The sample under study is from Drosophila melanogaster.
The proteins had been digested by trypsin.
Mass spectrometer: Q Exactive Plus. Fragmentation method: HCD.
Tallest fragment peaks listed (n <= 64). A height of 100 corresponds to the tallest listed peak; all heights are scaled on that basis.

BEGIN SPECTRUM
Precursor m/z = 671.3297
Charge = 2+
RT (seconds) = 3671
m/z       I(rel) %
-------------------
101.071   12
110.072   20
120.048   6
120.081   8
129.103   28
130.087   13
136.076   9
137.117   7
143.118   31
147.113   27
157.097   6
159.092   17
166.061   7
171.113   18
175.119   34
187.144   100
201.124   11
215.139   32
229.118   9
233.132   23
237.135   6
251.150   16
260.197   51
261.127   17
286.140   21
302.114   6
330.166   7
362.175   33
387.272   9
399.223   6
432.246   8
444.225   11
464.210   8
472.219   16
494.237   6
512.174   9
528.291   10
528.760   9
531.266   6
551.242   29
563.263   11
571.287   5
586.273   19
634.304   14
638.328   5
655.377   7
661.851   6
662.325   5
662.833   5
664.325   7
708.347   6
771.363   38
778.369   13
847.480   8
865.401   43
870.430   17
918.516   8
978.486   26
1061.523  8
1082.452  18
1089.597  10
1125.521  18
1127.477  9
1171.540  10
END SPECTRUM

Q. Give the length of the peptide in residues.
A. It contains 12 residues.

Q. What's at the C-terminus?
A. K, that is, lysine.

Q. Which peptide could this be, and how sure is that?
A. AVDWVHSDGDLK (99%)

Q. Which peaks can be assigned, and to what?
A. {"y1+": 147.113, "y2+": 260.197, "y4+": 432.246, "y6+": 634.304, "y7+": 771.363, "y8+": 870.430, "y9++": 528.760, "y10+": 1171.540, "y10++": 586.273, "b2+": 171.113, "b3+": 286.140, "b4+": 472.219, "b5+": 571.287, "b6+": 708.347, "b10+": 1082.452, "y1-H2O+": 129.103, "y1-NH3+": 130.087, "a2+": 143.118, "a4+": 444.225, "prec-H2O++": 662.325, "imm(H)": 110.072, "imm(W)": 159.092}

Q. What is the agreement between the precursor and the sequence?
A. The error is +6.5 ppm relative to the theoretical m/z of 671.3253.

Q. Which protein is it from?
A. GM12308p (CG32549-RA, D0IQG9), residues 331 to 342; it is shared, with other genes numbering 1.